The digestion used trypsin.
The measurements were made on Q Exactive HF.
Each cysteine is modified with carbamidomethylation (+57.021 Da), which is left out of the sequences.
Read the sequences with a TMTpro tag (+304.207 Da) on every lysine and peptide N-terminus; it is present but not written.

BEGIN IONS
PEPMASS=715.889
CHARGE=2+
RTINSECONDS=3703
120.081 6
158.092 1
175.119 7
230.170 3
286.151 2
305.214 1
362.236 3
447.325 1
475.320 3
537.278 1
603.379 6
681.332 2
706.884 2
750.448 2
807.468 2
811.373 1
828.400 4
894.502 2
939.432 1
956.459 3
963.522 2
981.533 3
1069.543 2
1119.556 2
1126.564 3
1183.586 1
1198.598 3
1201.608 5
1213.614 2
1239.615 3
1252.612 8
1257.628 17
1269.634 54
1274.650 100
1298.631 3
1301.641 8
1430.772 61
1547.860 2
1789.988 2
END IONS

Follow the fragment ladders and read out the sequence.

For the precursor at m/z 715.889 in charge state 2+, the neutral mass is 1429.763 Da.

From the C-terminus, the y series, with water plus one proton (19.018) as its origin:
y1 175.119: +156.101 = R
y ion 537.278: +362.159 = a gap of unknown composition
y ion 681.332: +144.054 = a mass that would fit G + S
y ion 828.400: +147.068 = F
y ion 956.459: +128.059 = Q
y ion 1069.543: +113.084 = L/I
Intact peptide (MH+) less the final y ion: 361.23 = G with the terminal +304.21

Reading from the N-terminal end, the b series starts at a proton (1.007):
b1 362.236: +361.229 = G with the terminal +304.21
b2 475.320: +113.084 = L/I
b3 603.379: +128.059 = Q
b4 750.448: +147.069 = F
b5 807.468: +57.020 = G
b6 894.502: +87.034 = S
b7 981.533: +87.031 = S
What is left from the last b ion to MH+ less water: 431.23 = a gap of unknown composition

From b 981.533, y 175.119 and the neutral mass: 275.13 = a mass that would fit F + Q

So far the sequence reads GLQFGSS[275.13]R, with masses in place of the unread parts. Each L may be isoleucine.

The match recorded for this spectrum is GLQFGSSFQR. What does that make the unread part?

- FQ: calculated 275.127, observed 275.13
Calculated mass 1429.764 Da; observed 1429.763 Da.

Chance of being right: 0.99
Fragment ions:
| m/z | ion |
|---|---|
| 1430.77 | p |
| 175.12 | y_1 |
| 603.38 | b_3 |
| 120.08 | Imm-F |
| 828.40 | y_7 |
| 956.46 | y_8 |
| 475.32 | b_2 |
| 981.53 | b_7 |
| 362.24 | b_1 |
| 963.52 | b_7-H2O |
| 681.33 | y_6 |
| 1069.54 | y_9 |
| 750.45 | b_4 |
| 894.50 | b_6 |
| 807.47 | b_5 |
| 706.88 | p-H2O²⁺ |
| 286.15 | y_2-NH3 |
| 939.43 | y_8-NH3 |
| 447.33 | a_2 |
| 305.21 | tag ion |
| 811.37 | y_7-NH3 |
| 158.09 | y_1-NH3 |
| 537.28 | y_4 |